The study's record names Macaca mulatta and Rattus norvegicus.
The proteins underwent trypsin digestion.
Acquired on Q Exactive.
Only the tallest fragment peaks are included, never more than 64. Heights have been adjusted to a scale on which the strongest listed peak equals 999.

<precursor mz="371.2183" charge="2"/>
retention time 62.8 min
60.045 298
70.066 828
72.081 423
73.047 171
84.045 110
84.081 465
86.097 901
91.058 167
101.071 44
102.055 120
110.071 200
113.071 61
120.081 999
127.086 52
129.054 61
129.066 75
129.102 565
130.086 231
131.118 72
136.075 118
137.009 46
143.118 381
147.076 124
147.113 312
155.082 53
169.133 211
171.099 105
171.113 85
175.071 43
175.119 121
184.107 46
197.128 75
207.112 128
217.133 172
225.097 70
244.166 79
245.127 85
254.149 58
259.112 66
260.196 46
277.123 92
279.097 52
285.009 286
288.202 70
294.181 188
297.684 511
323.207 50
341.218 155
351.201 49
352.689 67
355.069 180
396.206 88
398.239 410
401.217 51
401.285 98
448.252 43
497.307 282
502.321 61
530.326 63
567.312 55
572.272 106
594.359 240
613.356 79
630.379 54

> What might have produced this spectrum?
FPVGPPK
Probability correct: 99%

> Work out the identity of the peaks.
| m/z | ion |
|---|---|
| 120.081 | imm F |
| 70.066 | imm P |
| 129.102 | y1-H2O |
| 297.684 | y6++ |
| 84.081 | imm K-NH3 |
| 72.081 | imm V |
| 398.239 | y4 |
| 147.113 | y1 |
| 497.307 | y5 |
| 594.359 | y6 |
| 130.086 | y1-NH3 |
| 169.133 | int(PV-CO) |
| 217.133 | a2 |
| 341.218 | y3 |
| 245.127 | b2 |
| 244.166 | y2 |
| 197.128 | int(PV) |
| 254.149 | int(PVG) |
| 155.082 | int(GP) |
| 127.086 | int(GP-CO) |
| 401.217 | b4 |
| 323.207 | y3-H2O |
| 351.201 | int(PVGP) |
| 448.252 | int(PVGPP) |